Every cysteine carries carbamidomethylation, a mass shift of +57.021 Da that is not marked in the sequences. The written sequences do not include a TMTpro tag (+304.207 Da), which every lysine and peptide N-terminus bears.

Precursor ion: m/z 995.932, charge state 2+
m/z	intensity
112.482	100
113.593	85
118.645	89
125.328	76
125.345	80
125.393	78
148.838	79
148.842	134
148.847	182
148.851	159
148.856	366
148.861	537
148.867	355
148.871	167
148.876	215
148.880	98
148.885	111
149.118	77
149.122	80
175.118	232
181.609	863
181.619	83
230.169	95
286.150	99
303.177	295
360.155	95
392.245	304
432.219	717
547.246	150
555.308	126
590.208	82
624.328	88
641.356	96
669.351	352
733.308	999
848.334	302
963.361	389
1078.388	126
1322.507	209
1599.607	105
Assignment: SYNPFDDDGEDEGAR [99%]
Elemental formula: C77[13C]7H120N20[15N]2O34
Theoretical neutral mass: 1989.8513 Da
Matched intensity: 53%
Bonds covered: 11 of 14
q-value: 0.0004
Protein match: Synaptosomal-associated protein 29 (SNAP29, O95721)
Location: 7-21
Protein's organism: Homo sapiens
Peaks accounted for:
175.12 y(1)
286.15 y(3)-NH3
303.18 y(3)
360.16 int PFD
392.25 b(1)
432.22 y(4)
547.25 y(5)
555.31 b(2)
590.21 int PFDDD
641.36 a(3)
669.35 b(3)
733.31 y(7)
848.33 y(8)
963.36 y(9)
1078.39 y(10)
1322.51 y(12)
1599.61 y(14)

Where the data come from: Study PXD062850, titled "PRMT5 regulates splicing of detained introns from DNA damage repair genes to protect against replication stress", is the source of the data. Source species: Homo sapiens. Experimental condition: material: Merkel cell carcinoma cells. The peptides result from digestion with trypsin. Spectra were recorded on Orbitrap Eclipse using HCD fragmentation.